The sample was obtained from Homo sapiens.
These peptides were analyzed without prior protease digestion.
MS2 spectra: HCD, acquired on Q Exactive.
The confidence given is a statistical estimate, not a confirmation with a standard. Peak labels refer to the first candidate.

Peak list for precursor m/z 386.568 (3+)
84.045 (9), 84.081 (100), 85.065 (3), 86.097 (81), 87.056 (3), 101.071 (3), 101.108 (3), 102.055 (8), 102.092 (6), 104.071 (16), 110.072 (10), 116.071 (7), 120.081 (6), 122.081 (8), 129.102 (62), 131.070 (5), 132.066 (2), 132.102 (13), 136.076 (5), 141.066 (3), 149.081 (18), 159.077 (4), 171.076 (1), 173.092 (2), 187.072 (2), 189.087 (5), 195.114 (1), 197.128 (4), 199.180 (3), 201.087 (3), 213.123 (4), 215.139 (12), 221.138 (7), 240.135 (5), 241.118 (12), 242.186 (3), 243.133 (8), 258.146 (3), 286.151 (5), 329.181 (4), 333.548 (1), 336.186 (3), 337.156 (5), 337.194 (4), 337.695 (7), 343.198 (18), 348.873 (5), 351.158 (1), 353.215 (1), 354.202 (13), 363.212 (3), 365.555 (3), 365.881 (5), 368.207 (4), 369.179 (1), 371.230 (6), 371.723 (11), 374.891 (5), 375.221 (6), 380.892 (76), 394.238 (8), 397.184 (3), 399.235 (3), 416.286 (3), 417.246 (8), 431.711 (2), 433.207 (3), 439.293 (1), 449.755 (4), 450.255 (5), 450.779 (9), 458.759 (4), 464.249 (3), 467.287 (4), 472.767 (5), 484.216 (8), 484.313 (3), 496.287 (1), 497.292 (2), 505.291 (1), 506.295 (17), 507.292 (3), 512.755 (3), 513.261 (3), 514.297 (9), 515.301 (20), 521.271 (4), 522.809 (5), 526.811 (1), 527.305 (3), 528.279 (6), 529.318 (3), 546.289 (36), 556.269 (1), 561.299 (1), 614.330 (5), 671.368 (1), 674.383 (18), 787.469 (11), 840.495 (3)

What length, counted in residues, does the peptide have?
Its length is 9 residues.

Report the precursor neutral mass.
Neutral mass = 3 × (m/z − 1.00728) = 1156.682 Da.

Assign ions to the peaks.
132.102  y1
417.246  y3
546.289  y4
674.383  y5
337.695  y5++
787.469  y6
394.238  y6++
450.779  y7++
515.301  y8++
258.146  b2
371.230  b3
484.313  b4
243.133  y2-H2O
399.235  y3-H2O
528.279  y4-H2O
329.181  y5-NH3++
506.295  y8-H2O++
240.135  b2-H2O
241.118  b2-NH3
353.215  b3-H2O
354.202  b3-NH3
467.287  b4-NH3
505.291  b8-NH3++
101.108  a1
380.892  precursor-NH3+++
242.186  int LK
286.151  int ER
84.045  Imm-E-H2O
84.081  Imm-K-NH3
86.097  Imm-L/I
102.055  Imm-E

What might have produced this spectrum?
{"KEILKEREL": "99%"}

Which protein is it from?
Tyrosine--tRNA ligase, cytoplasmic (YARS1, P54577), residues 28 to 36.

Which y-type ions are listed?
y1, y3, y4, y5, y6, y7 and y8.

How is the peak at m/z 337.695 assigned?
It is y5++ at m/z 337.695: the last 5 residues (KEREL), charge 2+.

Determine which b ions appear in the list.
b2, b3 and b4.